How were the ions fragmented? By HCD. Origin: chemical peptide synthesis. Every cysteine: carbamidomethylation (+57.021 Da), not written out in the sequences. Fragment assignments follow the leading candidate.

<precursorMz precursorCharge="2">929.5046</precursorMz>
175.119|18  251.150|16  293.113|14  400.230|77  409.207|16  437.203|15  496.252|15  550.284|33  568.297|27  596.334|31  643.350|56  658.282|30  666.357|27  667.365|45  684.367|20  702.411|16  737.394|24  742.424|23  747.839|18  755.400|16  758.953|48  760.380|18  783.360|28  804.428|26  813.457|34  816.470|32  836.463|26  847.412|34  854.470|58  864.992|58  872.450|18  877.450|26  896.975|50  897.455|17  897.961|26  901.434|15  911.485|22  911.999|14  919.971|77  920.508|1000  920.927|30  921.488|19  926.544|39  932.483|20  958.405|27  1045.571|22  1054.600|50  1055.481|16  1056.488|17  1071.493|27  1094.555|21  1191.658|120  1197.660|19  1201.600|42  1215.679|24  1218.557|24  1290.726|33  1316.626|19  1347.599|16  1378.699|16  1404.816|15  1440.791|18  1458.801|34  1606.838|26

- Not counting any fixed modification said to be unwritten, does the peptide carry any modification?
  None.

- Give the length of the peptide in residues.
  It contains 17 residues.

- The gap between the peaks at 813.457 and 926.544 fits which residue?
  The spacing of 113.087 matches leucine or isoleucine (L/I), whose residue mass is 113.084.

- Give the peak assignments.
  [(175.12, "y1 +R"), (400.23, "y3 +PQ"), (643.35, "y6 +SGV"), (742.42, "y7 +V"), (813.46, "y8 +A"), (926.54, "y9 +L"), (1054.60, "y10 +Q"), (1191.66, "y11 +H"), (596.33, "y11++"), (1290.73, "y12 +V"), (702.41, "y13++ +L"), (758.95, "y14++ +I"), (816.47, "y15++ +D"), (864.99, "y16++ +P"), (568.30, "b5"), (667.37, "b6 +V"), (804.43, "b7 +H"), (932.48, "b8 +Q"), (1045.57, "b9 +L"), (1215.68, "b11 +AV"), (1458.80, "b14 +SGV"), (437.20, "b4-H2O"), (550.28, "b5-H2O"), (1197.66, "b11-H2O"), (1440.79, "b14-H2O"), (920.51, "parent-H2O++")]

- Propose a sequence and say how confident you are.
  1. EPDILVHQLAVSGVPQR [0.90]
Apparently also in the isolation window: WGLGEDPTGVSPSLQCR (2+, m/z 929.94): b6 658.28, y6 760.38, y7 847.41, y11 1201.60, y12 1316.63